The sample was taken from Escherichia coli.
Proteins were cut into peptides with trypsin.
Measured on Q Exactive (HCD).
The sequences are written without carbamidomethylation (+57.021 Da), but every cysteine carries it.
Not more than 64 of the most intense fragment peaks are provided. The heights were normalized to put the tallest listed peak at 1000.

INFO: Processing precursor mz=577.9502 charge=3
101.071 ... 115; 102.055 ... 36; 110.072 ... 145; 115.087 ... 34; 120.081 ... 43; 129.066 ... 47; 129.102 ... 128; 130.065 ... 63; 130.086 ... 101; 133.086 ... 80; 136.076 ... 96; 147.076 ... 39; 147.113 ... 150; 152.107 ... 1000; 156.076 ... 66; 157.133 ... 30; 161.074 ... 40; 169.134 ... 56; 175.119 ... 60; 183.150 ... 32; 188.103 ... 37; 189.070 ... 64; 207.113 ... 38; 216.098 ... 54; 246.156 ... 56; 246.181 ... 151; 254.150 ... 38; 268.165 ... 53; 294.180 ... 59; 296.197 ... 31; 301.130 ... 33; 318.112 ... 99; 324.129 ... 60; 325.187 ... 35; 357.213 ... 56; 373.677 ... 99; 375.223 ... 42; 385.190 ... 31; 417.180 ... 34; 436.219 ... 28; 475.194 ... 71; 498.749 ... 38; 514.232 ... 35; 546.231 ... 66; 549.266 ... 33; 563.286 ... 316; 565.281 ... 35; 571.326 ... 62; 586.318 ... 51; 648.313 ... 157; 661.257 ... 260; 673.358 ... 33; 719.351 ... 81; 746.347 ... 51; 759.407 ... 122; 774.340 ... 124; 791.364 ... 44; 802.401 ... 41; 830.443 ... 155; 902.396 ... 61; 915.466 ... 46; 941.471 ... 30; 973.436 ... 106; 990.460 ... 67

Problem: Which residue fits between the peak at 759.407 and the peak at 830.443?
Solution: The two peaks differ by 71.036; this matches alanine (A), residue mass 71.037.

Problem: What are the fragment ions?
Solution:
- 147.113: y1 +K
- 246.181: y2 +V
- 375.223: y3 +E
- 563.286: y5 +GM
- 759.407: y6 +K[Crotonyl]
- 830.443: y7 +A
- 475.194: b4
- 546.231: b5 +A
- 661.257: b6 +D
- 774.340: b7 +L
- 902.396: b8 +Q
- 973.436: b9 +A
- 129.102: y1-18
- 130.086: y1-17
- 357.213: y3-18
- 941.471: y8-17
- 147.076: a2
- 746.347: a7
- 318.112: int GME
- 324.129: int HAD
- 325.187: int AK[Crotonyl]G
- 385.190: int K[Crotonyl]GM
- 417.180: int GMEV
- 514.232: int K[Crotonyl]GME
- 101.071: imm(Q)
- 102.055: imm(E)
- 110.072: imm(H)
- 136.076: imm(Y)

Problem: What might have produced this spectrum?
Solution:
1) SSYHADLQAK[Crotonyl]GMEVK	confident